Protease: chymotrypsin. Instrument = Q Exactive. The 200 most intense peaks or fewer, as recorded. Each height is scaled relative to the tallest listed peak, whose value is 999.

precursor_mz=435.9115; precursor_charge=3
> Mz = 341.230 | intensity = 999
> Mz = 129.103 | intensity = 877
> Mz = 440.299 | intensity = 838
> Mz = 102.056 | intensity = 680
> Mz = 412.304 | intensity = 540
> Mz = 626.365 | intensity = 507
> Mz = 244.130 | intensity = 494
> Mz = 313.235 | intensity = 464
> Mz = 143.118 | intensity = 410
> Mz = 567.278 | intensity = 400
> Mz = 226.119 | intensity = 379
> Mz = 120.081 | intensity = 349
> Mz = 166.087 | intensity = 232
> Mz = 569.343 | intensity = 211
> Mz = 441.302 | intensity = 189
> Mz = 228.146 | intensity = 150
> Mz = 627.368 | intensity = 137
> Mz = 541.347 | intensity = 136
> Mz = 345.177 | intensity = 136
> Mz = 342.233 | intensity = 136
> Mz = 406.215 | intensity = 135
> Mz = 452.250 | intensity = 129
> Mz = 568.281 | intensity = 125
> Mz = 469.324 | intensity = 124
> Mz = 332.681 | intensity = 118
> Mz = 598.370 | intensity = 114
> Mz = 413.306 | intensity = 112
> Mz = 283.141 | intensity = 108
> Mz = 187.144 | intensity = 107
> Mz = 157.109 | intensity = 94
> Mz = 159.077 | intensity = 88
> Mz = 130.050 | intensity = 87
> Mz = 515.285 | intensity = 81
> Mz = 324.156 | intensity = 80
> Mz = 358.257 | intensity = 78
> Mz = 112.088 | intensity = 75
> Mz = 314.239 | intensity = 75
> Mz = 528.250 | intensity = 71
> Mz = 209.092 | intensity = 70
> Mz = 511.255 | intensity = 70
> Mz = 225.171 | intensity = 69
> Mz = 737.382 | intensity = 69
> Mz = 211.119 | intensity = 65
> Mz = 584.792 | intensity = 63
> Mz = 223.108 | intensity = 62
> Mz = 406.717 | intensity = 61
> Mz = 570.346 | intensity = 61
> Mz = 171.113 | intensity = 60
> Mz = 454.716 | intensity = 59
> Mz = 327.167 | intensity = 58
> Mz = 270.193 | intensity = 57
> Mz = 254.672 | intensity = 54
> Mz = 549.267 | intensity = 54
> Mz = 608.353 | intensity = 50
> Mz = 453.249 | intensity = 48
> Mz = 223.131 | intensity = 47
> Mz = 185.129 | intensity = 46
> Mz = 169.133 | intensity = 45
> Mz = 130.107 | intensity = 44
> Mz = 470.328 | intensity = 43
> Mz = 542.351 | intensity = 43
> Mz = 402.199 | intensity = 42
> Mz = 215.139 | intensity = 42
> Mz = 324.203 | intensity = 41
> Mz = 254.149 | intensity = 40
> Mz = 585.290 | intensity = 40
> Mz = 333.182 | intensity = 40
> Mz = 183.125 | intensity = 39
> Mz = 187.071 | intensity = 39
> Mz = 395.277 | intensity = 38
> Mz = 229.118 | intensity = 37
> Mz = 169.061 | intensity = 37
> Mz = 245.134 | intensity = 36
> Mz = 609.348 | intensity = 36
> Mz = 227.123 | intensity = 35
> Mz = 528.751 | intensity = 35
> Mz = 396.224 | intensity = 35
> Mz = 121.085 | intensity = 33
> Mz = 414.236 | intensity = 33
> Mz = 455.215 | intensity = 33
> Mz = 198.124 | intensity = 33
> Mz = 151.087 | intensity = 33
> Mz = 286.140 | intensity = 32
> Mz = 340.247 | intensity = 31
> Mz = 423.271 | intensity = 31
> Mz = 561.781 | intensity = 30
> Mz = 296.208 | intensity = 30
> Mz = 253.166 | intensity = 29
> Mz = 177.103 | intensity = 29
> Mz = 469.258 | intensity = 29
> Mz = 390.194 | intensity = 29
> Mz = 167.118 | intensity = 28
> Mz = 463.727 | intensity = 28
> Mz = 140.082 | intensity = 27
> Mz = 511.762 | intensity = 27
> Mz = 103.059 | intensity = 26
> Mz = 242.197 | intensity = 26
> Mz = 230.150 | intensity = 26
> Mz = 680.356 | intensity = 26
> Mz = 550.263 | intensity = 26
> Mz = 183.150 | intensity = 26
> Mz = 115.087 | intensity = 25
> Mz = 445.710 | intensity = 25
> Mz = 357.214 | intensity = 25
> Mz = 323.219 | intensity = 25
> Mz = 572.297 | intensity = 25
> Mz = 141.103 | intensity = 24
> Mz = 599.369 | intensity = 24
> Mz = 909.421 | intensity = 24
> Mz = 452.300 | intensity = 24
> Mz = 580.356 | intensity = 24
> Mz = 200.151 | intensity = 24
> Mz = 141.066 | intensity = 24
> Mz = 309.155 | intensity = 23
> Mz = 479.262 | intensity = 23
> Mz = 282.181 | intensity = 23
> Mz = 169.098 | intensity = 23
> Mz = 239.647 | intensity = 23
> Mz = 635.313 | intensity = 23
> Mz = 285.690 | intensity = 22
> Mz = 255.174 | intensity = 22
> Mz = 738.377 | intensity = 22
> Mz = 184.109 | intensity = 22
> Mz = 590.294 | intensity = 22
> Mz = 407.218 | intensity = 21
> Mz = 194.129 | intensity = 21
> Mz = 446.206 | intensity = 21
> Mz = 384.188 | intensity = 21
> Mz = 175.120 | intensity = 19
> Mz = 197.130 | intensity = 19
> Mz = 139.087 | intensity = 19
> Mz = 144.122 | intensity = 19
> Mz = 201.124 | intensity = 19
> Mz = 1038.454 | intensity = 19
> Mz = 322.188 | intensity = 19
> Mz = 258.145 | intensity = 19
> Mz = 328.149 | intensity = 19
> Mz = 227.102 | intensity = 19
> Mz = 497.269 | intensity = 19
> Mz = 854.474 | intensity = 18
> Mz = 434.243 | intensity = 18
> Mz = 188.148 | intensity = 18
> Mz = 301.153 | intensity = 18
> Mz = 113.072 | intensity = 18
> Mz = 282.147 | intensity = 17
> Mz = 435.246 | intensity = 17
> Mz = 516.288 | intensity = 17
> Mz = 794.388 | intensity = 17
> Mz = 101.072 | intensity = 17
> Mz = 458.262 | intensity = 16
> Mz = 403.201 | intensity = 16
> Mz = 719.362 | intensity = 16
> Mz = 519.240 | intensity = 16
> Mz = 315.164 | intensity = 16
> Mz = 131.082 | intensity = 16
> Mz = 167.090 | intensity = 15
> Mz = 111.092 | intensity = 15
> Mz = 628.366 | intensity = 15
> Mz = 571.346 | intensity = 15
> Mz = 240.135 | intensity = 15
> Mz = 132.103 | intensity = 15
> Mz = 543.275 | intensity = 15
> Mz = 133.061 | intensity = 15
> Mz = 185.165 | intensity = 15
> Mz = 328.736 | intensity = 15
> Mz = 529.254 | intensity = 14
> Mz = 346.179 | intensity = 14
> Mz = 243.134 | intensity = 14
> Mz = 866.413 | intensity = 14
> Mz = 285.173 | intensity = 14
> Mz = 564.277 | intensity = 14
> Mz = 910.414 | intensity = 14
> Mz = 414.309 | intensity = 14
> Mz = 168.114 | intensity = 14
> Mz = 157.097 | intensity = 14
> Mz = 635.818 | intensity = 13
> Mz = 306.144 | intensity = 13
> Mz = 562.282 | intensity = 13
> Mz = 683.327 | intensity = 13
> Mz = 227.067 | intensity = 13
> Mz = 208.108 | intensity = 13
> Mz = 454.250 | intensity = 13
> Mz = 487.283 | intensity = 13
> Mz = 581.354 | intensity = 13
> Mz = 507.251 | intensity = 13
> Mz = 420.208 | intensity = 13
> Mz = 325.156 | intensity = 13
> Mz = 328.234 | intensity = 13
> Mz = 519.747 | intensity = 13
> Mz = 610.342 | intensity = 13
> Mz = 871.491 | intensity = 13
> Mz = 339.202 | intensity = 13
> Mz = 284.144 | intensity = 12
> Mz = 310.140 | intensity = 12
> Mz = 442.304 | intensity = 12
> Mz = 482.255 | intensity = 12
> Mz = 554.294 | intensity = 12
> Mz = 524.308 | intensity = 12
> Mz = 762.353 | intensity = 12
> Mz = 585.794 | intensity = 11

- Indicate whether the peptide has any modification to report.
  Modifications to report: none.

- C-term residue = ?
  Phenylalanine, F.

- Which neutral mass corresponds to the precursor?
  Neutral mass: 1304.713 Da; formula: (m/z − 1.00728) × 3.

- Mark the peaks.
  {"166.087": "y1", "223.108": "y2", "324.156": "y3", "452.250": "y4", "567.278": "y5", "680.356": "y6", "737.382": "y7", "228.146": "b2", "341.230": "b3", "440.299": "b4", "569.343": "b5", "285.173": "b5²⁺", "626.365": "b6", "854.474": "b8", "306.144": "y3-H2O", "434.243": "y4-H2O", "549.267": "y5-H2O", "211.119": "b2-NH3", "323.219": "b3-H2O", "324.203": "b3-NH3", "423.271": "b4-NH3", "608.353": "b6-H2O", "200.151": "a2", "313.235": "a3", "412.304": "a4", "541.347": "a5", "598.370": "a6", "131.082": "internal TG-CO", "141.066": "internal TG-H2O", "143.118": "internal GI-CO", "159.077": "internal TG", "169.061": "internal EG-H2O", "171.113": "internal GI", "185.129": "internal AL", "187.071": "internal EG", "201.124": "internal VE-CO", "229.118": "internal VE", "230.150": "internal KT", "244.130": "internal DK", "286.140": "internal VEG", "327.167": "internal DKT-H2O", "345.177": "internal DKT", "357.214": "internal IDK", "402.199": "internal DKTG", "414.236": "internal GIDK", "458.262": "internal IDKT", "102.056": "imm E", "112.088": "imm R-NH3", "120.081": "imm F", "103.059": "imm E+i", "121.085": "imm F+i", "144.122": "internal GI-CO+i", "167.090": "y1+i", "245.134": "internal DK+i", "314.239": "a3+i", "325.156": "y3+i", "342.233": "b3+i", "346.179": "internal DKT+i", "403.201": "internal DKTG+i", "413.306": "a4+i", "414.309": "a4+2i", "441.302": "b4+i", "442.304": "b4+2i", "453.249": "y4+i", "454.250": "y4+2i", "542.351": "a5+i", "568.281": "y5+i", "570.346": "b5+i", "571.346": "b5+2i", "599.369": "a6+i", "627.368": "b6+i", "628.366": "b6+2i"}

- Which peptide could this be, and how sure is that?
  RALVEGIDKTGF (prob. 99%)